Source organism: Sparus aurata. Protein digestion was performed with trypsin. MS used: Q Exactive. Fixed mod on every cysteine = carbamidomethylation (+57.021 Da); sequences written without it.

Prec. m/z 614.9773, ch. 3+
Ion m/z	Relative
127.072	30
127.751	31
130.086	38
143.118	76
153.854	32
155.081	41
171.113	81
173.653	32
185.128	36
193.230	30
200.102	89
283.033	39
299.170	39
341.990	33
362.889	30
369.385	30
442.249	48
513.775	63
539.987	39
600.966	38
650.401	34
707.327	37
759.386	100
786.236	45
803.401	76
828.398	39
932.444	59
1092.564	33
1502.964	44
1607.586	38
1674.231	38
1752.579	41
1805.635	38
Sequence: VAQLEEQLEQENREK
Estimated confidence: good
Modified residues: none; Elemental formula: C76H127N23O30; Precursor mass error: -1.0 ppm; Bond coverage: 4 of 14; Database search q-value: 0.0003; Protein's organism: Sparus aurata
Annotated peaks:
| m/z | ion |
|---|---|
| 803.401 | y6 |
| 932.444 | y7 |
| 171.113 | b2 |
| 299.170 | b3 |
| 130.086 | y1-NH3 |
| 707.327 | y11-H2O^2 |
| 828.398 | y13-NH3^2 |
| 143.118 | a2 |